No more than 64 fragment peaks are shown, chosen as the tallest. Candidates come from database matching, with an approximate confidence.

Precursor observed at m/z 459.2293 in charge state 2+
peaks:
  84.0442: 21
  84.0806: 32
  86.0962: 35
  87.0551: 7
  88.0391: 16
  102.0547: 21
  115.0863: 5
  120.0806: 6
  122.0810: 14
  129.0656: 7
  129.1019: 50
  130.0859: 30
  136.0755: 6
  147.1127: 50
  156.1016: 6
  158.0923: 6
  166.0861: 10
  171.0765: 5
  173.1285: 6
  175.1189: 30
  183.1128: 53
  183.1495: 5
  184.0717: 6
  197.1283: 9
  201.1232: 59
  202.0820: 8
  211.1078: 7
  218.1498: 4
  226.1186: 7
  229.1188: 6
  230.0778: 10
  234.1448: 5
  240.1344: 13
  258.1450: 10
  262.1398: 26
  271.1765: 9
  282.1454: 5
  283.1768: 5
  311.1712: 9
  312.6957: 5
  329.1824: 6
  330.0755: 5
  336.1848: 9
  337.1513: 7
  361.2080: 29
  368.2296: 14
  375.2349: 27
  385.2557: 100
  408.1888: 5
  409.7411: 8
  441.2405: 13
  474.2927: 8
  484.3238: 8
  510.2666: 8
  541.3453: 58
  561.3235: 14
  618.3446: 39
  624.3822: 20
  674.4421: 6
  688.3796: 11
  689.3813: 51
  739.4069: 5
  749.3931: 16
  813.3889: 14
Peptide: NDM[Oxidation]GVPLR [confident]
Monoisotopic mass: 916.4437 Da
Precursor mass error: +0.4 ppm
Intensity explained: 31%
Backbone bonds with an ion: 5 of 7
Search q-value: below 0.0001
Measured neutral mass: 916.444 Da
Annotation:
* 175.1189 = y1
* 385.2557 = y3
* 484.3238 = y4
* 541.3453 = y5
* 271.1765 = y5^2+
* 688.3796 = y6
* 230.0778 = b2
* 158.0923 = y1-NH3
* 368.2296 = y3-NH3
* 624.3822 = y6-CH4SO
* 336.1848 = y6-NH3^2+
* 739.4069 = y7-CH4SO
* 87.0551 = a1
* 202.0820 = a2
* 86.0962 = L/I immonium
* 88.0391 = D immonium

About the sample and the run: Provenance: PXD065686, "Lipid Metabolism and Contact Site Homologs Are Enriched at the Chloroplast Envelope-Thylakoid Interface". The sample analysed here came from Lathyrus oleraceus. Experimental condition: material: chloroplast membrane fraction; extract: sucrose gradient membrane fraction, in-gel tryptic digest. Proteins were proteolysed with trypsin. Measured on Orbitrap Eclipse.